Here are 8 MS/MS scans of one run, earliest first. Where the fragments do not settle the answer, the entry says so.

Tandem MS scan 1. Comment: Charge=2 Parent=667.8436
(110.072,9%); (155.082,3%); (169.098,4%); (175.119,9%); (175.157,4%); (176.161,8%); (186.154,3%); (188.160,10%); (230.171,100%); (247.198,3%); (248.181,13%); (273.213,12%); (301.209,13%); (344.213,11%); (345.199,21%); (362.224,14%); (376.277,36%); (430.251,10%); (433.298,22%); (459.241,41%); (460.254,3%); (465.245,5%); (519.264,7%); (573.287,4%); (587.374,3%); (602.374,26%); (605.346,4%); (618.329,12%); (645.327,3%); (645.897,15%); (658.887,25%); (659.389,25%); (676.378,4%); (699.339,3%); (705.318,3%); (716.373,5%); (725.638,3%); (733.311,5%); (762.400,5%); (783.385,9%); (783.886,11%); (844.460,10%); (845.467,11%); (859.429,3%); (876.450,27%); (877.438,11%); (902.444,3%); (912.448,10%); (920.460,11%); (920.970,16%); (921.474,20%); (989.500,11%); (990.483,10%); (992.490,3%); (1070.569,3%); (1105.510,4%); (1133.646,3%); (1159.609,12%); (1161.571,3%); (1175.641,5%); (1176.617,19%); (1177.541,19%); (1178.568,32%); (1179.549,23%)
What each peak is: 376.277 -> y1+ +K[+229.1629], 602.374 -> y3+ +PE, 762.400 -> y4+ +C[+57.0215], 876.450 -> y5+ +N, 990.483 -> y6+ +N, 345.199 -> b1+ +[+229.1629]-N[+0.9840], 459.241 -> b2+ +N, 573.287 -> b3+ +N, 733.311 -> b4+ +C[+57.0215], 859.429 -> y5-NH3+, 705.318 -> a4+, 230.171 -> tag ion
Plausible peptides: {"[+229.1629]-N[+0.9840]NNC[+57.0215]PEK[+229.1629]": 0.60, "[+229.1629]-NN[+0.9840]NC[+57.0215]PEK[+229.1629]": 0.35}
Precursor neutral mass: 1333.673 Da

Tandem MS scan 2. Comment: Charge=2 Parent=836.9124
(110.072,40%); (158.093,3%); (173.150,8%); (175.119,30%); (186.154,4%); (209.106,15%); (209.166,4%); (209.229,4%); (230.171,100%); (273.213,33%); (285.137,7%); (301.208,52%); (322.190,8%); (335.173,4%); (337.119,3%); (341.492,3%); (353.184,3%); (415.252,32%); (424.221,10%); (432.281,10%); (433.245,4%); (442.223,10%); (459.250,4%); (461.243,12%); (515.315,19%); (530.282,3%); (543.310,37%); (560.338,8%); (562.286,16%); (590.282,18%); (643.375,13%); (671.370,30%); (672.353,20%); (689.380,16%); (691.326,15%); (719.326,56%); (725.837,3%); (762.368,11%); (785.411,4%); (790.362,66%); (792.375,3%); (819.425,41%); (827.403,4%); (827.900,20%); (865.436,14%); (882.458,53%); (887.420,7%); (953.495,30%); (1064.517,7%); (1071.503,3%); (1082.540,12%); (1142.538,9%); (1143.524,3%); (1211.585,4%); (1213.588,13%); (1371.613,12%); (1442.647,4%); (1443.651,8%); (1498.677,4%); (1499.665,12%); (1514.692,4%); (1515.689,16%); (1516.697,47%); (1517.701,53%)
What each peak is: 175.119 -> y1+ +R, 322.190 -> y2+ +F, 459.250 -> y3+ +H, 530.282 -> y4+ +A, 785.411 -> y7+ +PSA, 882.458 -> y8+ +P, 953.495 -> y9+ +A, 1082.540 -> y10+ +E, 1211.585 -> y11+ +E, 1371.613 -> y12+ +C[+57.0215], 301.208 -> b1+ +[+229.1629]-A, 461.243 -> b2+ +C[+57.0215], 590.282 -> b3+ +E, 719.326 -> b4+ +E, 790.362 -> b5+ +A, 887.420 -> b6+ +P, 1071.503 -> b8+ +PS, 1142.538 -> b9+ +A, 1213.588 -> b10+ +A, 158.093 -> y1-NH3+, 442.223 -> y3-NH3+, 865.436 -> y8-NH3+, 1064.517 -> y10-H2O+, 273.213 -> a1+, 433.245 -> a2+, 562.286 -> a3+, 691.326 -> a4+, 762.368 -> a5+, 827.403 -> precursor-H2O++, 827.900 -> precursor-NH3++, 209.106 -> internal AH, 285.137 -> internal HF, 353.184 -> internal APPS, 424.221 -> internal PPSAA, 110.072 -> Imm-H, 230.171 -> tag ion
Plausible peptides: {"[+229.1629]-AC[+57.0215]EEAPPSAAHFR with an M+1 precursor": 0.99}
Theoretical neutral mass: 1670.8038 Da
Cleavages seen: 11 of 12
Precursor neutral mass: 1671.810 Da (M+1 peak)
Stretches of unproven order: P7-S8

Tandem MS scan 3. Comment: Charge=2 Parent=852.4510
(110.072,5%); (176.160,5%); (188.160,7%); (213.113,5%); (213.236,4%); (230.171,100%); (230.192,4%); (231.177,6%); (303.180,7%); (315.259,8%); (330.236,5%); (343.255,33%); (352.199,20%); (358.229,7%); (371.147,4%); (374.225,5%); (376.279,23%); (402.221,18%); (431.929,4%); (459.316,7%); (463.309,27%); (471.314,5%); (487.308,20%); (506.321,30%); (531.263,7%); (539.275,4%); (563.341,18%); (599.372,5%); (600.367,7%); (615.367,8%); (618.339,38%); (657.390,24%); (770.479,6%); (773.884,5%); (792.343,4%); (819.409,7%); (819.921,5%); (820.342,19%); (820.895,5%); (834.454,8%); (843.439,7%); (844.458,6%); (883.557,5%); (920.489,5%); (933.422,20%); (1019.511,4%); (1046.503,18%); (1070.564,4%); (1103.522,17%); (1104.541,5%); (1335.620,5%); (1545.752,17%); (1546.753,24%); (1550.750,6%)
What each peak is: 376.279 -> y1+ +K[+229.1629], 463.309 -> y2+ +S, 600.367 -> y3+ +H, 657.390 -> y4+ +G, 770.479 -> y5+ +L, 883.557 -> y6+ +L, 402.221 -> b2+ +[+229.1629]-GD, 531.263 -> b3+ +E, 820.342 -> b5+ +C[+57.0215]E, 933.422 -> b6+ +L, 1046.503 -> b7+ +L, 1103.522 -> b8+ +G, 374.225 -> a2+, 792.343 -> a5+, 843.439 -> precursor-NH3++, 110.072 -> Imm-H, 230.171 -> tag ion, 231.177 -> tag ion isotope
Plausible peptides: {"[+229.1629]-GDEC[+57.0215]ELLGHSK[+229.1629] with an M+1 precursor": 0.99}
Theoretical neutral mass: 1701.8762 Da
Cleavages seen: 8 of 10
Precursor neutral mass: 1702.887 Da (M+1 peak)
Stretches of unproven order: G1-D2, C4-E5

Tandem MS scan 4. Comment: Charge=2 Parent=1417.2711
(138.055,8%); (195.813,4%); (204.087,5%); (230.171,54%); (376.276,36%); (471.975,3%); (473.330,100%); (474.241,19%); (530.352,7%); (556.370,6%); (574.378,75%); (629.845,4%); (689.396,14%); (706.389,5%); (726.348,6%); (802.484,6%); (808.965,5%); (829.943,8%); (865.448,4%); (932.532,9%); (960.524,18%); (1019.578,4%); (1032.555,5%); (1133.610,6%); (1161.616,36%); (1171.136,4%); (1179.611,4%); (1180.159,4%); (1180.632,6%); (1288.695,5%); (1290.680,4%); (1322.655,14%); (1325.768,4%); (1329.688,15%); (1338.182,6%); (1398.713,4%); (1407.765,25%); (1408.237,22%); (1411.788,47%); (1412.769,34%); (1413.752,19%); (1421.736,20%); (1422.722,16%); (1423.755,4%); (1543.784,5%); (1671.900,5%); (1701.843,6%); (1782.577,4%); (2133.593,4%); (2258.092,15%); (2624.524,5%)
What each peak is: 376.276 -> y1+ +K[+229.1629], 473.330 -> y2+ +P, 574.378 -> y3+ +T, 689.396 -> y4+ +D, 802.484 -> y5+ +L, 1288.695 -> y10+, 474.241 -> b2+ +[+229.1629]-ED, 960.524 -> b4+ +K[+229.1629]E, 1161.616 -> b6+ +SN, 1329.688 -> b8+ +PA, 556.370 -> y3-H2O+, 1171.136 -> y18-NH3++, 1412.769 -> b9-H2O+, 1413.752 -> b9-NH3+, 1407.765 -> precursor-NH3++, 230.171 -> tag ion
Plausible peptides: {"[+229.1629]-EDK[+229.1629]ESNPATINAATELDTPK[+229.1629] with an M+2 precursor": 0.90, "[+229.1629]-EDK[+229.1629]ESNPATIN[+0.9840]AATELDTPK[+229.1629] with an M+1 precursor": 0.10}
Theoretical neutral mass: 2830.5169 Da
Cleavages seen: 10 of 19
Precursor neutral mass: 2832.528 Da (M+2 peak)
Stretches of unproven order: E1-D2, K3-E4, S5-N6, P7-A8, T9-I10, N11-E15

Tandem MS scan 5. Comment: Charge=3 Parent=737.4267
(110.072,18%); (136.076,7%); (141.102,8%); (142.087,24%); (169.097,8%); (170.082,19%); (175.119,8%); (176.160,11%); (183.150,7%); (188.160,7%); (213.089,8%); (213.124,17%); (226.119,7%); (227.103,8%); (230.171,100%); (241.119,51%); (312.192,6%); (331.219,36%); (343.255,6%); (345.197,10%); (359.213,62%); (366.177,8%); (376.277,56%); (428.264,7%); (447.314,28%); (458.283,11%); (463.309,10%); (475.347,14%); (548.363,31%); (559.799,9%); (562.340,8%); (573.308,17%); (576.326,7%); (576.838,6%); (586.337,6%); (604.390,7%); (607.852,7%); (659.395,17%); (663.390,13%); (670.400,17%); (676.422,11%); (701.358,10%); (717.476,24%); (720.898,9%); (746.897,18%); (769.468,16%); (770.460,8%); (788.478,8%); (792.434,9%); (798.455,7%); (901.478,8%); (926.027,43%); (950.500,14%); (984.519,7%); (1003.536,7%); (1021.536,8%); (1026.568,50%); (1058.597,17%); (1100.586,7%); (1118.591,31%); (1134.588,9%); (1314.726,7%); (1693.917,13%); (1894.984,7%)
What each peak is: 376.277 -> y1+ +K[+229.1629], 475.347 -> y2+ +V, 604.390 -> y3+ +E, 717.476 -> y4+ +L, 1058.597 -> y7+ +PED, 607.852 -> y8++ +R, 720.898 -> y10++ +PE, 926.027 -> y14++, 359.213 -> b1+ +[+229.1629]-E, 670.400 -> b4+ +PIT, 769.468 -> b5+ +V, 746.897 -> b11++, 331.219 -> a1+, 312.192 -> internal PIT, 230.171 -> tag ion
Plausible peptides: {"[+229.1629]-EPITVPERPEDLEVK[+229.1629] with an M+1 precursor": 0.99}
Theoretical neutral mass: 2208.2407 Da
Cleavages seen: 9 of 14
Precursor neutral mass: 2209.258 Da (M+1 peak)
Stretches of unproven order: P2-T4, P6-E7, P9-D11

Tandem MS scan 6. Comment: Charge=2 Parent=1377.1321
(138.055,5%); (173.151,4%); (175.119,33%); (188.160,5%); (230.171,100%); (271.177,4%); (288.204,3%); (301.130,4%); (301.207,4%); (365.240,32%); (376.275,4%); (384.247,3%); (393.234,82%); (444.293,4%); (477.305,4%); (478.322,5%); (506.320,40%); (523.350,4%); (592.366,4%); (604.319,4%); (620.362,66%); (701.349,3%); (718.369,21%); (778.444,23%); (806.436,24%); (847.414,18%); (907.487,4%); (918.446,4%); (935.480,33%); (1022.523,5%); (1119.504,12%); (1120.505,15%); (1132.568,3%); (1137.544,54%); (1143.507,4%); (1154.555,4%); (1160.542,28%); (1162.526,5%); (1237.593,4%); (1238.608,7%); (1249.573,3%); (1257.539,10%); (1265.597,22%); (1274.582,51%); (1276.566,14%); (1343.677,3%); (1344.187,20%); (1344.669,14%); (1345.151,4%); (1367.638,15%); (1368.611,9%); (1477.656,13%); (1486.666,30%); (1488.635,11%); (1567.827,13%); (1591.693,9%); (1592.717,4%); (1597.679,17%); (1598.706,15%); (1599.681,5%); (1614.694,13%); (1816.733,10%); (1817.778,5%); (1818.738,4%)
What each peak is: 175.119 -> y1+ +R, 288.204 -> y2+ +I, 444.293 -> y4+ +GV, 604.319 -> y5+ +C[+57.0215], 718.369 -> y6+ +N, 847.414 -> y7+ +E, 1160.542 -> y10+ +PSE, 1274.582 -> y11+ +N, 1486.666 -> y13+ +PD, 1614.694 -> y14+ +Q, 393.234 -> b1+ +[+229.1629]-Y, 506.320 -> b2+ +L, 620.362 -> b3+ +N, 806.436 -> b4+ +W, 935.480 -> b5+ +E, 1022.523 -> b6+ +S, 1137.544 -> b7+ +D, 1265.597 -> b8+ +Q, 271.177 -> y2-NH3+, 701.349 -> y6-NH3+, 1143.507 -> y10-NH3+, 1257.539 -> y11-NH3+, 1597.679 -> y14-NH3+, 918.446 -> b5-NH3+, 1120.505 -> b7-NH3+, 365.240 -> a1+, 478.322 -> a2+, 592.366 -> a3+, 778.444 -> a4+, 907.487 -> a5+, 1367.638 -> precursor-NH3++, 301.130 -> internal NW, 230.171 -> tag ion
Plausible peptides: {"[+229.1629]-YLNWESDQPDNPSEENC[+57.0215]GVIR with an M+2 precursor": 0.95}
Theoretical neutral mass: 2750.2445 Da
Cleavages seen: 16 of 20
Precursor neutral mass: 2752.250 Da (M+2 peak)
Stretches of unproven order: P9-D10, P12-E14, G18-V19

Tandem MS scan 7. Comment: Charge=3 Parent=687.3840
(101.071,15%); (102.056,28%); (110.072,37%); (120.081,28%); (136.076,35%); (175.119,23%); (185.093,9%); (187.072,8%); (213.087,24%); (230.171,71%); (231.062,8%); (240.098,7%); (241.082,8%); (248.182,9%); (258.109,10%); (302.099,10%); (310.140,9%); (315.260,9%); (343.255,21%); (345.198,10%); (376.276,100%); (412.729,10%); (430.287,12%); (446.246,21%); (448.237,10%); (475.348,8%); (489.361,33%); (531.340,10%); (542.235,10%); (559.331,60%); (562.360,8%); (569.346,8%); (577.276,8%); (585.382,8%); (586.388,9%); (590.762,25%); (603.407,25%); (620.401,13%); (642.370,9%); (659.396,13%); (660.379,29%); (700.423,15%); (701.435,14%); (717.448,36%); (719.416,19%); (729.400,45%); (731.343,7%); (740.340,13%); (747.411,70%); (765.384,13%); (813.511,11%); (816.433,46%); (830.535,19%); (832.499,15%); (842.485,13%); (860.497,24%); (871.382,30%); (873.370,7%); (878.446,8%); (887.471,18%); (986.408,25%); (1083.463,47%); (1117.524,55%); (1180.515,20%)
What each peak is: 376.276 -> y1+ +K[+229.1629], 489.361 -> y2+ +L, 603.407 -> y3+ +N, 717.448 -> y4+ +N, 830.535 -> y5+ +L, 345.198 -> b1+ +[+229.1629]-D, 446.246 -> b2+ +T, 559.331 -> b3+ +L, 816.433 -> b5+ +QE, 887.471 -> b6+ +A, 1117.524 -> b8+ +N[+0.9840]D, 700.423 -> y4-NH3+, 813.511 -> y5-NH3+, 531.340 -> a3+, 302.099 -> internal AN[+0.9840]D, 101.071 -> Imm-Q, 102.056 -> Imm-E, 230.171 -> tag ion
Plausible peptides: {"[+229.1629]-DTLQEAN[+0.9840]DILNNLK[+229.1629]": 0.95}
Theoretical neutral mass: 2059.1203 Da
Error: +4.8 ppm
Cleavages seen: 11 of 13
Precursor neutral mass: 2059.130 Da
Stretches of unproven order: Q4-E5, N7-D8

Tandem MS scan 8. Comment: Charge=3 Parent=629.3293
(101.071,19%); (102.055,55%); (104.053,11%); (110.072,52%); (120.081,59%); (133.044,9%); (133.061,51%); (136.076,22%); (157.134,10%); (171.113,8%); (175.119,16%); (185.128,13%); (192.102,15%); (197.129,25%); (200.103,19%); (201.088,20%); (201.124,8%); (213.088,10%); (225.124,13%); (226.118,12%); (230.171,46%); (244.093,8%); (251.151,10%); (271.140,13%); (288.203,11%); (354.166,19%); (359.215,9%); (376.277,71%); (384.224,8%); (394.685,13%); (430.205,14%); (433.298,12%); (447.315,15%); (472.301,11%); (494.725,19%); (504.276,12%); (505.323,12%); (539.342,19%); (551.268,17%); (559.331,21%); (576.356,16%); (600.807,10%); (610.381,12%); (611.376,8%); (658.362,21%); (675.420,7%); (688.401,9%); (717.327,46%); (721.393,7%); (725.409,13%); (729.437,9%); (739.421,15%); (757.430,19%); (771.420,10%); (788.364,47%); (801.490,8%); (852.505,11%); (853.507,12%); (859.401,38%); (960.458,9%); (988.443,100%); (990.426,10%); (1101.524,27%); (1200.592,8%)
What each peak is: 133.061 -> y1+ +N, 717.327 -> b4+, 788.364 -> b5+ +A, 859.401 -> b6+ +A, 988.443 -> b7+ +E, 1101.524 -> b8+ +L, 1200.592 -> b9+ +V, 271.140 -> internal AQA, 384.224 -> internal ALAQ, 101.071 -> Imm-Q, 102.055 -> Imm-E, 230.171 -> tag ion
Plausible peptides: {"[+229.1629]-NEEDAAELVALAQAVN": 0.90}
Theoretical neutral mass: 1884.9632 Da
Error: +1.5 ppm
Cleavages seen: 7 of 15
Precursor neutral mass: 1884.966 Da
Cleavage: one end was not made by the enzyme
Stretches of unproven order: N1-D4, A10-V15

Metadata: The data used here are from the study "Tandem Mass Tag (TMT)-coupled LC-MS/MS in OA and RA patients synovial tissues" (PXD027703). Taxonomy: Homo sapiens. Experimental condition: run type: fraction series; material: synovial tissue; mixed groups: rheumatoid arthritis pools and osteoarthritis pools; extract: high pH reversed-phase peptide fraction. The enzyme used for digestion was trypsin. Fragment spectra were generated by HCD and measured on Q Exactive.